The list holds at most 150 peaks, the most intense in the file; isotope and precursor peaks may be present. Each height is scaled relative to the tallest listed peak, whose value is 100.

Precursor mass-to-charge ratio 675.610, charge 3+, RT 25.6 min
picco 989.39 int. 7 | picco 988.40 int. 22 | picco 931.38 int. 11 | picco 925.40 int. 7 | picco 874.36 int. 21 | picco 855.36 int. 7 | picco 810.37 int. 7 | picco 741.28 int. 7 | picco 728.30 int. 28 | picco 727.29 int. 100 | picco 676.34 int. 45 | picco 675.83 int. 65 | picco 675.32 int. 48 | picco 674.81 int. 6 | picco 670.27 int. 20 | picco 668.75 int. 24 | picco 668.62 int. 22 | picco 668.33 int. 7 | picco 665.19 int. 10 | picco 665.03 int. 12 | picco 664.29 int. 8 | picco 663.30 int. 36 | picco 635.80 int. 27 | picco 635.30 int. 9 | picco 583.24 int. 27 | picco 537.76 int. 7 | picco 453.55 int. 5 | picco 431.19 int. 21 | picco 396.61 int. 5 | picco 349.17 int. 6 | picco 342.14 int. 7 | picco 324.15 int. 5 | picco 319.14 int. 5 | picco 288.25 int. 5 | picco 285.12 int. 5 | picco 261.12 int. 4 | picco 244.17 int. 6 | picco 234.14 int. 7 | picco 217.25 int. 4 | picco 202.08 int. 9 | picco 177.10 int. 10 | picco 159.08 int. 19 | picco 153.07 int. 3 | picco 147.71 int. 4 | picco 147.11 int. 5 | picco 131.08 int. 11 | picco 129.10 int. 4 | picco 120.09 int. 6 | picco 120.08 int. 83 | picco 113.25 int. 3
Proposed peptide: SASNAGSGSGFNGGFGSSM(+15.99)DSK
Confidence: 90%
Modifications: oxidation on M19 | Cleavages seen: 11 of 21 | Organism: Homo sapiens | Observed mass: 2023.808 Da | Order taken from the database: S1-A2, S3-A5, G6-N12, S18-M19
Annotated peaks:
y1	147.11
y2	234.14
y3	349.17
y5	583.24
y6	670.27
y7	727.29
y8	874.36
y9	931.38
y10	988.40
b2	159.08
b5	431.19
y1-H2O	129.10
y7-CH4SO	663.30
b4-H2O	342.14
a2	131.08
int(SN)	202.08
int(GFN)	319.14
imm F	120.08
y7 isotope	728.30

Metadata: Sample organism: Homo sapiens. Ion dissociation was performed by HCD.